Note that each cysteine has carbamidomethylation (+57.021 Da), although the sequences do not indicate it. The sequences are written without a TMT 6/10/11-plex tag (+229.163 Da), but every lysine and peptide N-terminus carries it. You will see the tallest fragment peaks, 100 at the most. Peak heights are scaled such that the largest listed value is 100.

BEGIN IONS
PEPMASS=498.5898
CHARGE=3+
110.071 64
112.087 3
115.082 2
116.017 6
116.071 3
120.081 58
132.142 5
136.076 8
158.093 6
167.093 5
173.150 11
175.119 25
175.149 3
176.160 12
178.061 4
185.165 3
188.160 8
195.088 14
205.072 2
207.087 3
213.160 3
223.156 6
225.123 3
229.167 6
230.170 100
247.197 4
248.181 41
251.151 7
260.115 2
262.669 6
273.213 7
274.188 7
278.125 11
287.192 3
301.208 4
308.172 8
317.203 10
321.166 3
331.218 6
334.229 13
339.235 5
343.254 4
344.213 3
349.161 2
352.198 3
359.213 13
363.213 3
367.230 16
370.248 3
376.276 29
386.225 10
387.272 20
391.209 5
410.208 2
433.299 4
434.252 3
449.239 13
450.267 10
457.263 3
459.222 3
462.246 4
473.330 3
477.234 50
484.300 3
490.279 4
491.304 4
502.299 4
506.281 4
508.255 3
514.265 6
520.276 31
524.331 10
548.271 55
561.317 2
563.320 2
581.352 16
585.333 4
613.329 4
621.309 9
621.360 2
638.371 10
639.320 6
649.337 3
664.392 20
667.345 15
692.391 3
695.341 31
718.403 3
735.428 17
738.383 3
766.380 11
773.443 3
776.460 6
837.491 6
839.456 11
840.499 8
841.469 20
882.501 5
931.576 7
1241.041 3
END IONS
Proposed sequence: SCAFAM(+15.99)GHLVR, firm
Molecular formula: C61[13C]4H105N18[15N]O17S2 | Precursor error: -0.4 ppm | Bond coverage: 10 of 10 | Protein: Proteasome adapter and scaffold protein ECM29 (ECPAS, Q5VYK3) | Protein positions: 1419-1429 | Species: Homo sapiens | Observed mass: 1492.748 Da | Order not shown by the fragments: none
Fragment annotation: imm(H) 110.07, imm(R-NH3) 112.09, imm(F) 120.08, y1-NH3 158.09, y1 175.12, cleaved tag 230.17, y4 2+ 262.67, y2 274.19, int. GHL 308.17, b1 317.20, y3-NH3 370.25, y3 387.27, a2 449.24, b2-H2O 459.22, b2 477.23, a3 520.28, y4 524.33, b3 548.27, y5 581.35, y6-CH4SO 664.39, a4 667.35, b4 695.34, y7-CH4SO 735.43, a5 738.38, b5 766.38, y8-CH4SO 882.50

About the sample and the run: In terms of species, the sample is from Homo sapiens. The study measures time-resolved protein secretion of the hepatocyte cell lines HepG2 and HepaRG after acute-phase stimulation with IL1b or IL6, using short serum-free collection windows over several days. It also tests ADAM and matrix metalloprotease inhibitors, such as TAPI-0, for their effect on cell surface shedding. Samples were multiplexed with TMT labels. The proteins were cleaved with trypsin. Source instrument: Q Exactive.